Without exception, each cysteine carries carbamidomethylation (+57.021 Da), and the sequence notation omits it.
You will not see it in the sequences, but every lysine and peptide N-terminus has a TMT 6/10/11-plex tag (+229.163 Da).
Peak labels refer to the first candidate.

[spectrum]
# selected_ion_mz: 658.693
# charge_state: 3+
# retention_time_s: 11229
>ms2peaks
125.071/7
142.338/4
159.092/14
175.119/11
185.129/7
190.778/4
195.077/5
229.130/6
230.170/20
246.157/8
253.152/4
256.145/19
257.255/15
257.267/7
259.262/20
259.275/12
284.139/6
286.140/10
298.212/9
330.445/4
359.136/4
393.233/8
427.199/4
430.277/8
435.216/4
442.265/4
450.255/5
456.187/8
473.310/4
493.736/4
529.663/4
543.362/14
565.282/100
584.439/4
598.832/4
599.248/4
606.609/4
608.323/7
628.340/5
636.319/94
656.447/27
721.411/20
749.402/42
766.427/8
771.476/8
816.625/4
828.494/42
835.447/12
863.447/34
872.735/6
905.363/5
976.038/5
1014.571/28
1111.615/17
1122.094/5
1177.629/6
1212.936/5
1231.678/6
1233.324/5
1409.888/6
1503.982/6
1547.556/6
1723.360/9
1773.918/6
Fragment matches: 159.092: imm W, 175.119: y1, 185.129: int. AL, 229.130: y2-NH3, 230.170: intact tag, 246.157: y2, 256.145: int. PW-CO, 284.139: int. PW, 286.140: int. GDI, 298.212: int. IIA, 359.136: int. WGD, 393.233: b1, 430.277: y4, 450.255: b2, 456.187: int. PWGD, 543.362: y5, 565.282: b3, 608.323: a4, 636.319: b4, 656.447: y6, 721.411: a5, 749.402: b5, 771.476: y7, 828.494: y8, 835.447: a6, 863.447: b6, 1014.571: y9
Peptide call: YGDALNPWGDIIAIAR (0.99)
Chemical formula: C88[13C]4H141N22[15N]O25 | Calculated monoisotopic mass: 1973.0574 Da | Share of listed intensity explained: 71% | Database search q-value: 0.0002 | Order not fixed by the main ion series: A13-I14

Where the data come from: The sample originates from Mytilus galloprovincialis. The sample: material: oocytes; multiplexed conditions: seawater control, DMSO 1.5 M, ethylene glycol 1.5 M, each cryoprotectant with flash freezing or monitored slow freezing; fraction: 6. Digestion of the proteins employed trypsin. The instrument in this experiment was LTQ Orbitrap Elite.